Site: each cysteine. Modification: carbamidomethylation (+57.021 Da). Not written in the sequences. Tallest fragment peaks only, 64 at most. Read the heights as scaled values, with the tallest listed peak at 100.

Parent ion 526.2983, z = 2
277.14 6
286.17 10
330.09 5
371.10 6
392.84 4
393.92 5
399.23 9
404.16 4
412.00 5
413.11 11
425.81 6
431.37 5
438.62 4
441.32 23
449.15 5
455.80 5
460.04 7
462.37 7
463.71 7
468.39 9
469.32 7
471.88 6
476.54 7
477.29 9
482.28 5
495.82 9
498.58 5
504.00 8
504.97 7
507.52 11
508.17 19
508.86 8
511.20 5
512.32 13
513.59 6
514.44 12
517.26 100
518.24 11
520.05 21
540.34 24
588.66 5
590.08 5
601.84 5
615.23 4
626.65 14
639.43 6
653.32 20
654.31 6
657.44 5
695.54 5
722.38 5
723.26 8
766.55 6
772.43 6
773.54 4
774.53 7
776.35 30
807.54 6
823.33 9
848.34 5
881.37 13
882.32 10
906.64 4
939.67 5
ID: VADLLAANHK
P(correct): 0.99
Modified residues: none
Mass error: -0.1 ppm
Explained intensity: 36%
Bond coverage: 4 of 9
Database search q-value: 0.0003
Source protein: CYTH domain-containing protein (KP509_10G052700, A0A8T2TVY9)
Measured neutral mass: 1050.582 Da
Fragment ions:
277.14 6 n/a
286.17 10 b3
330.09 5 n/a
371.10 6 n/a
392.84 4 n/a
393.92 5 n/a
399.23 9 b4
404.16 4 n/a
412.00 5 n/a
413.11 11 n/a
425.81 6 n/a
431.37 5 n/a
438.62 4 n/a
441.32 23 y8^2+
449.15 5 n/a
455.80 5 n/a
460.04 7 n/a
462.37 7 n/a
463.71 7 n/a
468.39 9 n/a
469.32 7 n/a
471.88 6 n/a
476.54 7 n/a
477.29 9 n/a
482.28 5 n/a
495.82 9 n/a
498.58 5 n/a
504.00 8 n/a
504.97 7 n/a
507.52 11 n/a
508.17 19 n/a
508.86 8 n/a
511.20 5 n/a
512.32 13 b5
513.59 6 n/a
514.44 12 n/a
517.26 100 parent-H2O^2+
518.24 11 n/a
520.05 21 n/a
540.34 24 y5
588.66 5 n/a
590.08 5 n/a
601.84 5 n/a
615.23 4 n/a
626.65 14 n/a
639.43 6 n/a
653.32 20 y6
654.31 6 n/a
657.44 5 n/a
695.54 5 n/a
722.38 5 n/a
723.26 8 n/a
766.55 6 y7
772.43 6 n/a
773.54 4 n/a
774.53 7 n/a
776.35 30 n/a
807.54 6 n/a
823.33 9 n/a
848.34 5 n/a
881.37 13 y8
882.32 10 y8 iso1
906.64 4 n/a
939.67 5 n/a

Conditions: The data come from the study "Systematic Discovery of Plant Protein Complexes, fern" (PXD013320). Source species: Ceratopteris richardii. Conditions of this sample: run type: fraction series; material: frond extract; extract: native extract, size exclusion chromatography. Cleaved with trypsin. Instrument used: Orbitrap Fusion. Fragment tolerance: 0.5 m/z.